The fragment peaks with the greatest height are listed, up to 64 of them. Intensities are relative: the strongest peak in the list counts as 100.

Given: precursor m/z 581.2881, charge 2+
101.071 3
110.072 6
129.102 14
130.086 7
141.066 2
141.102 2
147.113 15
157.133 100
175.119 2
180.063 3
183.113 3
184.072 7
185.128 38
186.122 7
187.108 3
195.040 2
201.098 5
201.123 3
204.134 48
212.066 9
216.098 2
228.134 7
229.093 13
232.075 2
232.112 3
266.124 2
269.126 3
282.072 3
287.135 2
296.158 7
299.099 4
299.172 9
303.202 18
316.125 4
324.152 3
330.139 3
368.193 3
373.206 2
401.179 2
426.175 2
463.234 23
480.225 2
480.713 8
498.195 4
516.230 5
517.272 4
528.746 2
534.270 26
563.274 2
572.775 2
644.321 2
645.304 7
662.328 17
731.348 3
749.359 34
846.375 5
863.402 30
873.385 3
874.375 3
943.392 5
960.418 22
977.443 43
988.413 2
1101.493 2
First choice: ALNNSQAC(cam)VGK (near certain, 99%)
PTMs: carbamidomethylation on C8
Precursor error: +0.7 ppm
Explained intensity: 84%
Cleavages seen: 9 of 10
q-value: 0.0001
Source protein: Fructose-bisphosphate aldolase (aldoaa, Q803Q7)
Observed mass: 1160.562 Da
Residues whose order the peaks leave open: A1-L2
Annotated peaks: 101.071 [imm Q] | 129.102 [y1-H2O] | 130.086 [y1-NH3] | 147.113 [y1] | 157.133 [a2] | 185.128 [b2] | 186.122 [y2-H2O] | 187.108 [y2-NH3] | 201.098 [internal NN-CO] | 204.134 [y2] | 216.098 [internal SQ] | 228.134 [internal LN] | 229.093 [internal NN] | 232.075 [internal AC(cam)] | 269.126 [internal SQA-H2O] | 287.135 [internal SQA] | 299.172 [b3] | 303.202 [y3] | 316.125 [internal NNS] | 330.139 [internal NSQ] | 401.179 [internal NSQA] | 463.234 [y4] | 480.225 [y9-H2O 2+] | 480.713 [y9-NH3 2+] | 534.270 [y5] | 572.775 [precursor-NH3 2+] | 645.304 [y6-NH3] | 662.328 [y6] | 731.348 [y7-H2O] | 749.359 [y7] | 846.375 [y8-NH3] | 863.402 [y8] | 960.418 [y9-NH3] | 977.443 [y9]

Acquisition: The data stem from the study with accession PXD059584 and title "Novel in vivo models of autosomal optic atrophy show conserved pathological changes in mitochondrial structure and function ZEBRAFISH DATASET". Organism: Danio rerio. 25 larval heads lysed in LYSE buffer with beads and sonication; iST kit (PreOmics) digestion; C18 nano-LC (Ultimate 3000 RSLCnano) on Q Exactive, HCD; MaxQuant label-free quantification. Conditions of this sample: material: larval heads. The protein sample was treated with trypsin for digestion. Which instrument? Q Exactive. Fragment m/z values are singly charged equivalents where a charge could be assigned, and as recorded otherwise.